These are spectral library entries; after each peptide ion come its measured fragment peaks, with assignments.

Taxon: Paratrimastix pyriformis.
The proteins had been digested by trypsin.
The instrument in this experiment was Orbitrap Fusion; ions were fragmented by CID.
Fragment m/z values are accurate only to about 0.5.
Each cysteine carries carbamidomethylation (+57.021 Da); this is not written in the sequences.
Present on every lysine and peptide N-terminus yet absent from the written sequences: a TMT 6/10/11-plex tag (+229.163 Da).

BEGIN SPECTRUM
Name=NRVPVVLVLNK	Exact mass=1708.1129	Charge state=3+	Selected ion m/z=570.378
Ion m/z | Int. | assignment
185.3 | 2 | 
213.2 | 2 | 
230.3 | 9 | 
250.9 | 2 | 
294.0 | 2 | 
300.2 | 2 | 
302.4 | 1 | 
327.9 | 2 | 
340.2 | 2 | 
342.4 | 2 | 
376.3 | 14 | y1
384.3 | 8 | 
389.7 | 2 | 
398.2 | 7 | b5^2
399.1 | 3 | 
433.9 | 8 | 
439.2 | 4 | 
440.2 | 3 | 
447.0 | 3 | 
447.8 | 20 | b6^2
458.5 | 1 | 
463.3 | 2 | 
473.2 | 7 | 
474.0 | 1 | 
482.1 | 2 | 
489.4 | 3 | 
490.3 | 69 | y2
491.3 | 8 | y2 M+1
492.4 | 2 | 
496.0 | 5 | 
500.4 | 2 | 
503.6 | 2 | 
504.4 | 80 | b7^2
505.3 | 4 | 
506.5 | 1 | 
512.1 | 1 | 
514.0 | 1 | 
514.8 | 2 | 
526.3 | 1 | 
533.3 | 1 | 
539.9 | 5 | 
544.3 | 2 | 
545.3 | 2 | 
553.1 | 4 | 
553.9 | 100 | b8^2
555.0 | 7 | 
556.0 | 2 | 
558.1 | 3 | 
558.9 | 2 | 
561.3 | 1 | 
562.2 | 2 | 
564.0 | 3 | 
564.6 | 35 | precursor-H2O^3
565.6 | 3 | 
582.3 | 3 | b3-NH3
586.4 | 2 | 
587.4 | 3 | 
588.5 | 1 | 
596.4 | 3 | 
599.1 | 1 | 
602.2 | 3 | 
603.3 | 55 | y3
604.4 | 5 | y3 M+1
605.4 | 1 | 
610.4 | 45 | b9^2
611.3 | 4 | 
613.2 | 1 | 
623.4 | 2 | 
648.9 | 1 | 
653.4 | 2 | 
667.7 | 17 | b10^2
676.4 | 3 | 
677.3 | 1 | 
680.4 | 1 | 
683.8 | 4 | 
685.6 | 1 | 
696.4 | 1 | 
701.6 | 2 | 
702.5 | 23 | y4
703.6 | 2 | y4 M+1
740.4 | 3 | 
741.4 | 1 | 
767.4 | 4 | 
769.2 | 1 | 
776.2 | 31 | 
777.9 | 15 | 
779.3 | 2 | 
781.2 | 1 | 
795.5 | 5 | b5
815.5 | 9 | y5
816.6 | 2 | y5 M+1
877.6 | 3 | 
878.4 | 1 | 
894.6 | 8 | b6
914.5 | 2 | 
1007.9 | 10 | 
1106.9 | 3 | 
1107.8 | 2 | 
1110.8 | 3 | y8
1219.9 | 1 | 
END SPECTRUM
Conf.: near certain

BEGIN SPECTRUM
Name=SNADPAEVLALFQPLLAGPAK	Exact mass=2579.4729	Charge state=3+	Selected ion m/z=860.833
Ion m/z | Int. | assignment
376.2 | 5 | y1
395.5 | 5 | 
452.4 | 5 | 
457.6 | 4 | 
483.6 | 3 | 
498.7 | 6 | 
499.4 | 3 | 
505.2 | 4 | 
507.3 | 12 | b8^2
508.4 | 10 | 
523.3 | 8 | 
544.4 | 29 | y3
545.3 | 18 | 
546.1 | 3 | 
561.8 | 3 | 
563.4 | 12 | 
564.4 | 23 | 
581.7 | 4 | 
583.7 | 4 | 
599.4 | 40 | b10^2
600.1 | 25 | 
601.3 | 100 | y4
602.4 | 36 | y4 M+1
603.3 | 8 | 
617.4 | 3 | b4
646.2 | 3 | 
655.8 | 45 | b11^2
656.6 | 41 | 
657.3 | 12 | 
670.3 | 4 | 
671.4 | 3 | 
672.4 | 25 | y5
673.5 | 10 | y5 M+1
717.9 | 3 | 
728.6 | 5 | 
729.3 | 14 | b12^2
730.1 | 57 | 
731.6 | 6 | 
761.1 | 7 | 
771.6 | 6 | 
783.7 | 3 | 
785.3 | 7 | 
793.2 | 4 | 
794.2 | 11 | 
826.0 | 3 | 
830.3 | 4 | 
838.5 | 3 | 
840.4 | 6 | 
842.5 | 6 | 
843.2 | 5 | 
844.1 | 15 | 
849.6 | 5 | 
850.5 | 4 | 
874.0 | 3 | 
887.1 | 4 | 
892.7 | 3 | 
895.0 | 5 | 
898.4 | 5 | 
899.0 | 5 | 
910.7 | 3 | 
955.4 | 25 | b16^2
956.1 | 21 | 
956.8 | 8 | 
982.6 | 3 | y17^2
988.7 | 3 | 
991.0 | 26 | b17^2
991.7 | 36 | 
992.7 | 7 | 
995.7 | 35 | y8
996.6 | 33 | 
997.5 | 17 | 
1004.8 | 4 | 
1005.7 | 4 | 
1009.6 | 4 | 
1013.5 | 3 | b8
1019.7 | 16 | 
1020.4 | 6 | 
1022.4 | 5 | 
1026.4 | 3 | 
1046.6 | 3 | 
1068.7 | 3 | 
1104.2 | 6 | 
1108.6 | 3 | b9-H2O
1123.7 | 7 | y9
1125.0 | 8 | 
1127.8 | 3 | 
1168.9 | 3 | 
1198.7 | 8 | 
1199.7 | 4 | 
1200.7 | 3 | 
1310.7 | 10 | b11
1311.8 | 8 | b11 M+1
1385.0 | 4 | 
1457.9 | 10 | b12
1458.7 | 7 | b12 M+1
1459.9 | 8 | 
1586.0 | 6 | b13
1587.0 | 14 | 
1588.0 | 8 | 
1589.4 | 3 | 
END SPECTRUM
Conf.: near certain

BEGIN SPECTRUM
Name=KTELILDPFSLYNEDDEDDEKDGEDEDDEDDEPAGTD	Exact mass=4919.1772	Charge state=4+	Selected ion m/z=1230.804
Ion m/z | Int. | assignment
442.2 | 2 | y5-H2O
460.1 | 8 | y5
461.1 | 1 | y5 M+1
578.7 | 2 | 
636.6 | 10 | b7^2
802.0 | 1 | 
849.9 | 2 | 
859.0 | 3 | 
940.5 | 6 | 
997.7 | 4 | 
1061.0 | 2 | 
1062.0 | 3 | 
1062.7 | 2 | 
1063.4 | 1 | 
1066.7 | 7 | 
1068.0 | 2 | 
1099.3 | 2 | 
1105.3 | 4 | 
1106.5 | 1 | 
1112.0 | 2 | 
1119.7 | 2 | 
1158.5 | 1 | 
1161.4 | 1 | 
1163.3 | 1 | 
1165.8 | 1 | 
1167.3 | 13 | b24^3
1168.1 | 3 | 
1169.8 | 1 | 
1170.9 | 1 | 
1172.7 | 1 | 
1177.1 | 4 | 
1178.5 | 2 | 
1179.5 | 1 | 
1193.6 | 2 | 
1198.1 | 6 | 
1199.5 | 1 | 
1205.7 | 4 | 
1211.6 | 1 | 
1218.3 | 1 | 
1241.6 | 2 | 
1242.9 | 2 | 
1248.9 | 3 | 
1271.9 | 3 | b7
1272.9 | 2 | b7 M+1
1287.1 | 7 | 
1298.7 | 1 | 
1299.4 | 1 | 
1300.1 | 2 | 
1325.5 | 5 | 
1326.4 | 2 | 
1356.4 | 2 | 
1357.1 | 3 | 
1358.1 | 1 | 
1362.4 | 3 | 
1368.4 | 6 | 
1369.1 | 3 | 
1400.4 | 1 | 
1401.5 | 1 | 
1406.9 | 7 | 
1408.6 | 1 | 
1421.2 | 4 | 
1422.6 | 2 | 
1439.4 | 4 | 
1445.3 | 11 | 
1465.2 | 2 | 
1476.2 | 1 | 
1482.0 | 10 | b32-H2O^3 or b32-NH3^3
1482.9 | 7 | 
1488.4 | 100 | 
1490.3 | 4 | 
1491.8 | 1 | 
1521.8 | 3 | y25^2
1522.9 | 1 | 
1538.3 | 3 | 
1539.1 | 1 | 
1544.4 | 12 | 
1545.3 | 6 | 
1563.1 | 3 | 
1563.8 | 1 | 
1586.8 | 1 | 
1591.1 | 1 | 
1596.4 | 2 | 
1604.0 | 3 | 
1657.1 | 2 | b22^2
1704.4 | 2 | 
1826.5 | 1 | 
END SPECTRUM
Conf.: near certain

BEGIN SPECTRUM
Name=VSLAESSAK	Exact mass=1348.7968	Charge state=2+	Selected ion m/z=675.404
Ion m/z | Int. | assignment
229.3 | 1 | 
230.3 | 37 | 
248.2 | 1 | 
301.3 | 20 | a1
328.4 | 1 | 
329.3 | 33 | b1
330.1 | 2 | 
331.3 | 1 | 
376.3 | 23 | y1
386.3 | 2 | 
388.3 | 3 | a2
398.3 | 5 | b2-H2O
416.3 | 30 | b2
447.4 | 19 | y2
483.4 | 2 | 
499.4 | 2 | 
501.6 | 13 | a3
511.3 | 10 | b3-H2O or y8^2
516.1 | 1 | 
529.3 | 36 | b3
529.9 | 1 | 
530.7 | 2 | 
534.3 | 22 | y3
535.2 | 1 | y3 M+1
572.3 | 4 | a4
596.6 | 5 | 
598.1 | 8 | 
599.5 | 2 | 
600.4 | 41 | b4
603.4 | 2 | 
616.9 | 1 | 
618.5 | 2 | 
621.4 | 59 | y4
622.5 | 5 | y4 M+1
639.6 | 1 | 
643.5 | 15 | 
647.3 | 1 | 
648.4 | 1 | 
651.3 | 2 | 
652.4 | 3 | 
653.9 | 5 | 
655.0 | 1 | 
657.3 | 4 | 
659.6 | 1 | 
660.4 | 10 | 
666.4 | 49 | precursor-H2O^2
668.0 | 1 | 
701.4 | 6 | 
729.4 | 47 | b5
730.7 | 3 | 
732.4 | 7 | y5-H2O
749.6 | 2 | 
750.4 | 40 | y5
751.5 | 3 | y5 M+1
774.4 | 1 | 
788.3 | 2 | 
798.5 | 2 | 
803.3 | 1 | 
816.5 | 17 | b6
817.9 | 2 | 
821.6 | 65 | y6
867.6 | 2 | 
875.5 | 2 | 
885.5 | 7 | b7-H2O
903.5 | 13 | b7
904.5 | 1 | b7 M+1
934.7 | 26 | y7
956.5 | 6 | b8-H2O
974.6 | 12 | b8
991.6 | 2 | 
992.7 | 8 | 
1003.6 | 5 | y8-H2O
1021.7 | 100 | y8
1120.9 | 20 | 
1159.8 | 1 | 
1174.7 | 2 | 
1175.8 | 1 | 
1176.7 | 1 | 
1177.7 | 5 | 
1191.8 | 20 | 
1192.8 | 28 | 
1193.9 | 15 | 
1194.8 | 41 | 
1195.8 | 46 | 
1196.5 | 4 | 
1197.4 | 2 | 
1198.3 | 1 | 
END SPECTRUM
Conf.: near certain